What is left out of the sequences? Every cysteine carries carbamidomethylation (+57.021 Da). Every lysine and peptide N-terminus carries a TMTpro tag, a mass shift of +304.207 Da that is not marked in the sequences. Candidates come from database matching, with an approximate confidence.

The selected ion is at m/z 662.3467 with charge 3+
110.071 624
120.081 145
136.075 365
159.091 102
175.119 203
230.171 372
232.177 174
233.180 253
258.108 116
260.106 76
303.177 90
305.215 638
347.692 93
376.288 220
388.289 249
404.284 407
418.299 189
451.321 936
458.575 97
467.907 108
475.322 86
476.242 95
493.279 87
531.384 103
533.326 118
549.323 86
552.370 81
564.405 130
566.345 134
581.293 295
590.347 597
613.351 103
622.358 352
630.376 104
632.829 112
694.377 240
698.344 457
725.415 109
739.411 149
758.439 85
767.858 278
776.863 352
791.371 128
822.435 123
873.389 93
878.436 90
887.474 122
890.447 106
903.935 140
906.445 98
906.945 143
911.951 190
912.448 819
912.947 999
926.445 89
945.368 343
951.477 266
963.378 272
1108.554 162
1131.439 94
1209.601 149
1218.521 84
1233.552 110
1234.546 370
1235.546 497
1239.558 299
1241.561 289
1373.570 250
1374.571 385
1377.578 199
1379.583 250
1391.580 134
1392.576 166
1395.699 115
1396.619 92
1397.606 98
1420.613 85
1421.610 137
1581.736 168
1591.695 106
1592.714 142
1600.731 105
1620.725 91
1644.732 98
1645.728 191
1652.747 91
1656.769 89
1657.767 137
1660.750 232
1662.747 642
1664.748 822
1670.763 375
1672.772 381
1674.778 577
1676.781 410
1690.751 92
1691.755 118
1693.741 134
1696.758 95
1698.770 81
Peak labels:
y1: 451.321
whole tag: 305.215
b3: 590.347
y9(2+): 698.344
b1: 404.284
Imm-Y: 136.075
a1: 376.288
y11: 1581.736
y7: 1108.554
y8: 1209.601
y11(2+): 791.371
y9: 1395.699
Imm-W: 159.091
b2: 475.322
Candidate peptides: {"VADWTGATYQDK with a sodium ion in place of a proton (+21.982 Da) (unlocalised)": "strong, 90%"}

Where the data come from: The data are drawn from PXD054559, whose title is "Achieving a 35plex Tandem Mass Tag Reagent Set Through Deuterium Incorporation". Source organism: Homo sapiens. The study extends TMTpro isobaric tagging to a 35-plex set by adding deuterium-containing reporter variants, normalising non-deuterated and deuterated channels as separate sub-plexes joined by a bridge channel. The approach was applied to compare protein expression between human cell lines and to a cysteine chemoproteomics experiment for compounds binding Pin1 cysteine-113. Experimental condition: material: cells. Enzyme: trypsin. Fragment ions were generated by HCD.